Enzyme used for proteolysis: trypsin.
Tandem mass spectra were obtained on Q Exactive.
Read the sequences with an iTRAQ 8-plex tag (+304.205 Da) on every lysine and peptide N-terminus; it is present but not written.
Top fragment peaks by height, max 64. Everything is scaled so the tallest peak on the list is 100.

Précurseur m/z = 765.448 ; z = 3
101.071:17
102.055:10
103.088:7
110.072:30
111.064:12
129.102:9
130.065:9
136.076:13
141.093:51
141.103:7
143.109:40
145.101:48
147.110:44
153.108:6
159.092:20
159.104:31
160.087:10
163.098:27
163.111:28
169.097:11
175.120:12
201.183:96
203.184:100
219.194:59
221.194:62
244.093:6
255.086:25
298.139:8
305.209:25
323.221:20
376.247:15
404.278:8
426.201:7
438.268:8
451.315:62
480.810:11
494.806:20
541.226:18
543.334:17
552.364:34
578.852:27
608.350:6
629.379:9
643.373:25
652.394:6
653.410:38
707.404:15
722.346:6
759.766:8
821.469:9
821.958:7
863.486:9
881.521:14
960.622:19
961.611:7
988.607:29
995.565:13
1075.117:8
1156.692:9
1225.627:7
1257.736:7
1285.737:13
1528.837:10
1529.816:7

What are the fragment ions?
- y1 +K, 451.32
- y2 +T, 552.36
- y3 +T, 653.41
- y5 +DL, 881.52
- b1 +A, 376.25
- b3 2+ +LR, 323.22
- b5 2+ +ET, 438.27
- b6 +L, 988.61
- b6 2+, 494.81
- b7 2+ +P, 543.33
- b8 +A, 1156.69
- b8 2+, 578.85
- b9 +E, 1285.74
- b9 2+, 643.37
- b10 2+ +Q, 707.40
- b11 +D, 1528.84
- b12 2+ +L, 821.47
- a9, 1257.74
- parent-NH3 3+, 759.77
- internal PAE, 298.14
- internal PAEQD, 541.23
- Q immonium, 101.07
- E immonium, 102.06
- intact tag, 305.21

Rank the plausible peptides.
ALRETLPAEQDLTTK [90%]

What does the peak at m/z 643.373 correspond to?
Ion: b9 2+. m/z: 643.373. Corresponds to the first 9 residues (ALRETLPAE), charge 2+.

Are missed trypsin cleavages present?
Cleavage was missed after R3, for a total of 1.

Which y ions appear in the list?
y1, y2, y3 and y5.

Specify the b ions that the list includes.
b1, b3, b5, b6, b7, b8, b9, b10, b11 and b12.